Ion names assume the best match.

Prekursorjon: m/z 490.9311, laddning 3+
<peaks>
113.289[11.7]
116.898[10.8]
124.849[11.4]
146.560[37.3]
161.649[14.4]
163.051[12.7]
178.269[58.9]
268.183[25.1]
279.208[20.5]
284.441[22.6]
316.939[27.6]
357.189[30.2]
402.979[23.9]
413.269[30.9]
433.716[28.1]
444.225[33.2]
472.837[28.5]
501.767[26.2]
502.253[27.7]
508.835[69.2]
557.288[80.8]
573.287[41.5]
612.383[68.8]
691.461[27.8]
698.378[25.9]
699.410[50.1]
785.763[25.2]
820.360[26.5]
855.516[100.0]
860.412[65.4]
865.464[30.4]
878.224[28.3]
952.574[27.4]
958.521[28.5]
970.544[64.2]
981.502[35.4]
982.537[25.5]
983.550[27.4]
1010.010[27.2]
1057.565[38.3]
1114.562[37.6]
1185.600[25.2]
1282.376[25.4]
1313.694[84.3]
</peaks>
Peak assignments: z4 502.253, z7 860.412, z9^2 557.288, c5 612.383, c6 699.410, c7 855.516, c8 970.544, c9 1057.565, c11 1313.694
Putative peptide: EVLRPSRDSQQR
Match confidence: very high
Could also be: nothing close
Modifications: none
Precursor error: +1.1 ppm
Matched intensity: 37%
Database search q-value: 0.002
Source protein: Probable RNA polymerase II nuclear localization protein SLC7A6OS (SLC7A6OS, Q96CW6)
Protein positions: 74-85

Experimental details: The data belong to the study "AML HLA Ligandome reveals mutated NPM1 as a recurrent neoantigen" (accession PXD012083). The sample material stems from Homo sapiens. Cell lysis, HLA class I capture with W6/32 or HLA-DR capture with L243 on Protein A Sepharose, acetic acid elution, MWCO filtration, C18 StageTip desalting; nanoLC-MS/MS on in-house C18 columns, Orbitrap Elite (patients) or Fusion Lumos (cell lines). Sample conditions: clinical group: acute myeloid leukemia; extract: HLA-bound peptides (immunoprecipitation). Undigested sample; no protease applied. Peptide fragmentation: EThcD.